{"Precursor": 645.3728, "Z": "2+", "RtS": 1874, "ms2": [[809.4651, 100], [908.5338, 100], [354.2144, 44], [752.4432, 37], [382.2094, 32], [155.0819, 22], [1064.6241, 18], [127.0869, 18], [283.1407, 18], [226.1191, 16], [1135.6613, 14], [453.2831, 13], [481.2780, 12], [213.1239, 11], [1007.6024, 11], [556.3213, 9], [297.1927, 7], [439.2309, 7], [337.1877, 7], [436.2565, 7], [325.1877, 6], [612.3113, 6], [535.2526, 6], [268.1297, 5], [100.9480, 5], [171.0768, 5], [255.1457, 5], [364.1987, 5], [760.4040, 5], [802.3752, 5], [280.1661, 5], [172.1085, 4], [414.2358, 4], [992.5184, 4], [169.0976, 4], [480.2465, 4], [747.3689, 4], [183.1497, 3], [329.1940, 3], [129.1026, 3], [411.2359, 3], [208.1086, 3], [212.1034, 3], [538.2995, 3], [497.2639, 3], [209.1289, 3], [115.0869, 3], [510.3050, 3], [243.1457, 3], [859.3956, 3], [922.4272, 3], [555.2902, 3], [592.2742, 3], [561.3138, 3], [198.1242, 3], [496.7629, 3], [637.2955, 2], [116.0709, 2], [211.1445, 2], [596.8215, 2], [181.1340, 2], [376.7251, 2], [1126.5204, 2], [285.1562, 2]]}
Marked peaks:
* 127.0869 = a2
* 155.0819 = b2
* 169.0976 = int. PA
* 198.1242 = a3
* 208.1086 = b3-H2O
* 226.1191 = b3
* 255.1457 = y2-NH3
* 283.1407 = b4
* 285.1562 = int. GAVG
* 325.1877 = int. PAGV
* 329.1940 = y3
* 354.2144 = a5
* 364.1987 = b5-H2O
* 376.7251 = y8++
* 382.2094 = b5
* 411.2359 = y4-NH3
* 453.2831 = a6
* 481.2780 = b6
* 510.3050 = a7
* 538.2995 = b7
* 556.3213 = y6
* 752.4432 = y8
* 809.4651 = y9
* 908.5338 = y10
* 1007.6024 = y11
* 1064.6241 = y12
* 1135.6613 = y13
Candidates, best first: {"GPAGVVGPVGAVGPR": "99%"}
Modifications: none; Chemical formula: C57H96N18O16; Theoretical neutral mass: 1288.7252 Da; Mass error: +4.6 ppm; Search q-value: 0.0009; Residues the ladder does not order: G1-P2, P8-V9, G10-V12, G13-R15

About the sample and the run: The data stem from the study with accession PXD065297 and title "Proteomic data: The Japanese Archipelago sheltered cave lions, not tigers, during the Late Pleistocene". Large felid subfossils from the Japanese Archipelago, long assumed to be tigers, were examined by ancient DNA, palaeoproteomics and radiocarbon dating to resolve their identity. Palaeoproteomics checked ancient bone peptides for lion- or tiger-diagnostic variants, using reference proteomes generated from bones of a modern museum lion and tiger; these runs are the modern reference specimens. Proteins were proteolysed with trypsin. Run on Orbitrap Exploris 480, fragmented with HCD.